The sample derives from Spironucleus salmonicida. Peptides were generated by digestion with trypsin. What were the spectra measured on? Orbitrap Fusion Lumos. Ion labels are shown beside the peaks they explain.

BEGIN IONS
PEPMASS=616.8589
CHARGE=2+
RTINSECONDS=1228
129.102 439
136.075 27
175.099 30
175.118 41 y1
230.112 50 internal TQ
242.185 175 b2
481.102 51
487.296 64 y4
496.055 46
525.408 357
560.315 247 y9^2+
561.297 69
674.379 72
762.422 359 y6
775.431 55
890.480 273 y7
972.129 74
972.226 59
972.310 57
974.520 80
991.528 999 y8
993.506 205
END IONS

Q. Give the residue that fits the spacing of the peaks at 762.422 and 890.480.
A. Spacing 128.058 -> glutamine (Q), residue mass 128.059.

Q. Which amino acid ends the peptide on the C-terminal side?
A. R (arginine).

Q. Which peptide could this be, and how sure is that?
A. LKTQFQALQR (very high, 99%)

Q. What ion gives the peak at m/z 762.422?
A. mz=762.422; ion=y6; description=the last 6 residues (FQALQR), charge 1+

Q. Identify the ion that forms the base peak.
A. m/z 991.528 is assigned as y8, that is, the last 8 residues (TQFQALQR), charge 1+.